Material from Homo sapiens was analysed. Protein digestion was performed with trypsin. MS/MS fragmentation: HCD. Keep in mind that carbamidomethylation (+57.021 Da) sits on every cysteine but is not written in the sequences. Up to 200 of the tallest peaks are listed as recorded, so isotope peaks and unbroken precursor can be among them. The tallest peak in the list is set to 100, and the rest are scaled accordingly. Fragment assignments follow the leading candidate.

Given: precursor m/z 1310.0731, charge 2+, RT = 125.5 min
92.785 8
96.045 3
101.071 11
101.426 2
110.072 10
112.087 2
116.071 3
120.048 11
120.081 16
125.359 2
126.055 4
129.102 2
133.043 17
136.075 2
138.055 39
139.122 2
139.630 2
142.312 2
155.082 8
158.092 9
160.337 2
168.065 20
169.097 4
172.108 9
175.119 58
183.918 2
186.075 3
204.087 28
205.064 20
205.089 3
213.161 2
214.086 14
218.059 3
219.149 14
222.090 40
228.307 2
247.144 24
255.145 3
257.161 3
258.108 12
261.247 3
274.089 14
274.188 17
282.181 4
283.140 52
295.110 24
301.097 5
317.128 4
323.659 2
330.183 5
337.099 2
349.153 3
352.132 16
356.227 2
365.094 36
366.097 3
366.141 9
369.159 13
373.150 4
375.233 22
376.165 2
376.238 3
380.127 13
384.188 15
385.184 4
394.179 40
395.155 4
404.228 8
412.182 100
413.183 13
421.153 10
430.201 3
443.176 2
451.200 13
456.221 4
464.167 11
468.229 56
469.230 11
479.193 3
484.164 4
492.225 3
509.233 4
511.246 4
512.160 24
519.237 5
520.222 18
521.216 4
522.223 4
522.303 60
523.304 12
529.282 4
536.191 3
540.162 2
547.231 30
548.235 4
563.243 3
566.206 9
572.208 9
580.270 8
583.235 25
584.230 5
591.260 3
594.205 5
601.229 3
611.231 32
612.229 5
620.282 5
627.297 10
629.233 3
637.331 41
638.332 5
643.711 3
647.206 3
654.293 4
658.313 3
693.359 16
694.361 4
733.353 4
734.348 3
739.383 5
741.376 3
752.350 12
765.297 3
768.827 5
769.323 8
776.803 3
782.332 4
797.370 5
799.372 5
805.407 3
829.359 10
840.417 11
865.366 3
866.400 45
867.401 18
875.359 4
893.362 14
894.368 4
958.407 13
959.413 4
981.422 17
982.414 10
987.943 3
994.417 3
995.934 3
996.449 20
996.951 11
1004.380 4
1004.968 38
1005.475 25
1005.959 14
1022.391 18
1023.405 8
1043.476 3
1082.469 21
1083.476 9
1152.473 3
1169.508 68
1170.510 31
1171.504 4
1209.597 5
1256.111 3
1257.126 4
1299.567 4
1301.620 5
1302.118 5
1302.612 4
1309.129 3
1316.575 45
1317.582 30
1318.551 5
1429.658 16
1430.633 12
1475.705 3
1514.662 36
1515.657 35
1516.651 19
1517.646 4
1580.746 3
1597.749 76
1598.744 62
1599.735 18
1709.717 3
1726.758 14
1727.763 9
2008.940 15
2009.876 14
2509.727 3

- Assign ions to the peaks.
  * 175.12 = y1
* 274.19 = y2
* 375.23 = y3
* 522.30 = y4
* 637.33 = y5
* 752.35 = y6
* 866.40 = y7
* 981.42 = y8
* 1082.47 = y9
* 1169.51 = y10
* 1316.58 = y11
* 1429.66 = y12
* 1597.75 = y14
* 799.37 = y14^2+
* 2008.94 = y18
* 1004.97 = y18^2+
* 247.14 = b2
* 394.18 = b3
* 451.20 = b4
* 611.23 = b5
* 765.30 = b7
* 893.36 = b8
* 158.09 = y1-17
* 257.16 = y2-17
* 1152.47 = y10-17
* 996.45 = y18-17^2+
* 330.18 = b3-64
* 376.17 = b3-18
* 547.23 = b5-64
* 875.36 = b8-18
* 958.41 = b9-64
* 219.15 = a2
* 583.24 = a5
* 865.37 = a8
* 155.08 = internal PG
* 169.10 = internal PA
* 205.06 = internal M[Oxidation]G
* 218.06 = internal GC
* 258.11 = internal QE
* 282.18 = internal PAL
* 283.14 = internal PGQ
* 295.11 = internal FM[Oxidation]
* 352.13 = internal FM[Oxidation]G
* 365.09 = internal M[Oxidation]GC
* 412.18 = internal PGQE
* 509.23 = internal PGQEP
* 512.16 = internal FM[Oxidation]GC
* 580.27 = internal PGQEPA
* 101.07 = imm. Q
* 112.09 = imm. R-17
* 120.08 = imm. F
* 133.04 = imm. C(cam)
* 366.10 = internal M[Oxidation]GC M+1
* 376.24 = y3 M+1
* 413.18 = internal PGQE M+1
* 523.30 = y4 M+1
* 548.24 = b5-64 M+1
* 612.23 = b5 M+1
* 638.33 = y5 M+1
* 867.40 = y7 M+1
* 894.37 = b8 M+1
* 959.41 = b9-64 M+1
* 996.95 = y18-17^2+ M+1
* 1005.48 = y18^2+ M+1
* 1083.48 = y9 M+1
* 1170.51 = y10 M+1
* 1171.50 = y10 M+2
* 1317.58 = y11 M+1
* 1598.74 = y14 M+1
* 1599.74 = y14 M+2

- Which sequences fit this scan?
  {"VFM[Oxidation]GCPGQEPALFSTDNDDFTVR": 0.99}

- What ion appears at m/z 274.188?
  At m/z 274.188 the ion is y2, which denotes the last 2 residues (VR), charge 1+.

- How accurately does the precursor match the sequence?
  The m/z should be 1310.0781 in theory, so the error is -3.9 ppm.

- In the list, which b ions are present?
  b2, b3, b4, b5, b7 and b8.